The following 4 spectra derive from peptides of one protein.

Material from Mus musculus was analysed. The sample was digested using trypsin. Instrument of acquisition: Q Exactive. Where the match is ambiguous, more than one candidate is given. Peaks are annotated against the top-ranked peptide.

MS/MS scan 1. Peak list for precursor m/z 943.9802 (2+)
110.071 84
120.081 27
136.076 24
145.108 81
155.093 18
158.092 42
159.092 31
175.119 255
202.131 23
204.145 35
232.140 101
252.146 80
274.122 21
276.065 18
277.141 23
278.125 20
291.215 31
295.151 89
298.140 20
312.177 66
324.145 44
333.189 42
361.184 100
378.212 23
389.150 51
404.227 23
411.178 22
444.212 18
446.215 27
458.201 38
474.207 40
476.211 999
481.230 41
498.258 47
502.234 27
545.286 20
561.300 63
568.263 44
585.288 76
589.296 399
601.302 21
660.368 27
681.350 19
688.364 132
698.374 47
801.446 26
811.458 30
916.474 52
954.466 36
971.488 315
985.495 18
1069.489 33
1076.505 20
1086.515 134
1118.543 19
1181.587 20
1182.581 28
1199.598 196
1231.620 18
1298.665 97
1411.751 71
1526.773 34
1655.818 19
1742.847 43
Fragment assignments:
ion	m/z
y1	175.12
y2	312.18
y3	498.26
y4	585.29
y5	698.37
y6	811.46
y7	971.49
y8	1086.52
y9	1199.60
y10	1298.67
y11	1411.75
y12	1526.77
y13	1655.82
b1	232.14
b2	361.18
b3	476.21
b4	589.30
b5	688.36
b6	801.45
b7	916.47
b8	1076.51
y1-NH3	158.09
y2-NH3	295.15
y3-NH3	481.23
y4-NH3	568.26
y5-NH3	681.35
y7-NH3	954.47
y8-NH3	1069.49
y9-H2O	1181.59
y9-NH3	1182.58
b3-H2O	458.20
a1	204.15
a2	333.19
a4	561.30
a5	660.37
internal C(cam)L	274.12
internal DC(cam)	276.07
internal WH	324.15
internal LDC(cam)	389.15
internal SWH	411.18
internal LDC(cam)L	502.23
imm. H	110.07
imm. W	159.09
tag ion	145.11
Putative IDs:
1. (itraq4)-SEDLVLDC(cam)LLSWHR (0.99)

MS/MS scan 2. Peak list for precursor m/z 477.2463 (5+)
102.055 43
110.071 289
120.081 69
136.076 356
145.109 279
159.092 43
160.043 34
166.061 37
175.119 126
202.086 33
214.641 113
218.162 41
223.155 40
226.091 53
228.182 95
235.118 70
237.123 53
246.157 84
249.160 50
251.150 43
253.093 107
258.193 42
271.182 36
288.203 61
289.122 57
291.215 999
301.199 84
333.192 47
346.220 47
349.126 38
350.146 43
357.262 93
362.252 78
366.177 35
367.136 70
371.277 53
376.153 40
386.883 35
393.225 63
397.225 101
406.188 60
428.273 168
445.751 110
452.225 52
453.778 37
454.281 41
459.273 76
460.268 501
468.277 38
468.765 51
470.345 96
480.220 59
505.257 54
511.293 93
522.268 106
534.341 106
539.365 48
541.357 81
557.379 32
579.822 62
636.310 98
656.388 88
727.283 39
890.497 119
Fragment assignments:
ion	m/z
y1	291.22
y2	428.27
y2^2	214.64
y3	541.36
y3^2	271.18
y4	656.39
y5^2	397.23
y6	890.50
y6^2	445.75
b1	246.16
b2	393.23
b3	522.27
b4	636.31
a1	218.16
internal HL-CO	223.16
internal PH	235.12
internal HL	251.15
internal DH	253.09
internal PHD	350.15
internal DHL	366.18
internal NDH	367.14
internal LNDH	480.22
imm. E	102.06
imm. H	110.07
imm. F	120.08
imm. Y	136.08
tag ion	145.11
Putative IDs:
1. (itraq4)-TFENTYLNDHLPHDIHK(itraq4) (0.99)

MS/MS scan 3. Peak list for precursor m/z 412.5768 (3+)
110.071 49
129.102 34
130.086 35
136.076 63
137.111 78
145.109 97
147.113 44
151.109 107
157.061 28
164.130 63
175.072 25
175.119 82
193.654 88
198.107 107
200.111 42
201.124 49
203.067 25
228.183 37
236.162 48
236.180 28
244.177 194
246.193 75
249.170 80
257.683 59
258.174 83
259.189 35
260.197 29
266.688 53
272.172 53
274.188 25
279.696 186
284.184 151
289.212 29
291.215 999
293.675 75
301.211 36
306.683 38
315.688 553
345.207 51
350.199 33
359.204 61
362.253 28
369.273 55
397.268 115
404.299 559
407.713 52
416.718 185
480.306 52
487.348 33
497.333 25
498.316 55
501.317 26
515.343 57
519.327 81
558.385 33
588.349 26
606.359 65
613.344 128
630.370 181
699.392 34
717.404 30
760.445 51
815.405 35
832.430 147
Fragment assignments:
ion	m/z
y1	291.22
y2	404.30
y3	519.33
y4	606.36
b1	301.21
b1^2	151.11
b3	515.34
b3^2	258.17
b4	630.37
b4^2	315.69
b5	717.40
b5^2	359.20
b6	832.43
b6^2	416.72
y1-NH3	274.19
y3-H2O	501.32
y4-H2O	588.35
b2-NH3	397.27
b3-H2O	497.33
b3-NH3	498.32
b3-H2O^2	249.17
b4-NH3	613.34
b4-H2O^2	306.68
b5-H2O	699.39
b5-H2O^2	350.20
b6-NH3	815.41
b6-H2O^2	407.71
a3	487.35
internal DS-CO	175.07
internal DS	203.07
tag ion	145.11
Putative IDs:
1. (itraq4)-RITDSDLK(itraq4) (0.99)

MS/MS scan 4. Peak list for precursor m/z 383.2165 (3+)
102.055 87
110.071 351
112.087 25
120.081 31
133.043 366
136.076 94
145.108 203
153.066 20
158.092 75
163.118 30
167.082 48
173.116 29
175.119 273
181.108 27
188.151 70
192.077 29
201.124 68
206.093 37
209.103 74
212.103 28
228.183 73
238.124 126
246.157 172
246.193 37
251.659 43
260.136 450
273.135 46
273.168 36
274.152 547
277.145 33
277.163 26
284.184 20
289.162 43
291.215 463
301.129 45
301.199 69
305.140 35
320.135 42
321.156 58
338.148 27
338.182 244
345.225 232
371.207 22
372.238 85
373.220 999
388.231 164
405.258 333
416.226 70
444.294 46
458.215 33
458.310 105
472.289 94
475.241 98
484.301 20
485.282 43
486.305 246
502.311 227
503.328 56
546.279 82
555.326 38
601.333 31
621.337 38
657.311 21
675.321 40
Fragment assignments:
ion	m/z
y1	291.22
y2	405.26
y3	502.31
y3^2	251.66
b1	274.15
b2	373.22
b3	486.31
y2-NH3	388.23
y3-H2O	484.30
y3-NH3	485.28
a1	246.16
a2	345.23
a3	458.31
internal PN	212.10
imm. E	102.06
imm. C(cam)	133.04
tag ion	145.11
Putative IDs:
1. (itraq4)-EVLC(cam)PNK(itraq4) (0.95)

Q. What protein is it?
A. Izumo sperm-egg fusion protein 1 (Izumo1, Q9D9J7).

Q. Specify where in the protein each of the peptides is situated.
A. TFENTYLNDHLPHDIHK (35-51), RITDSDLK (96-103), EVLCPNK (132-138), SEDLVLDCLLSWHR (175-188).

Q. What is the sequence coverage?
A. 46 of its 397 residues (12%).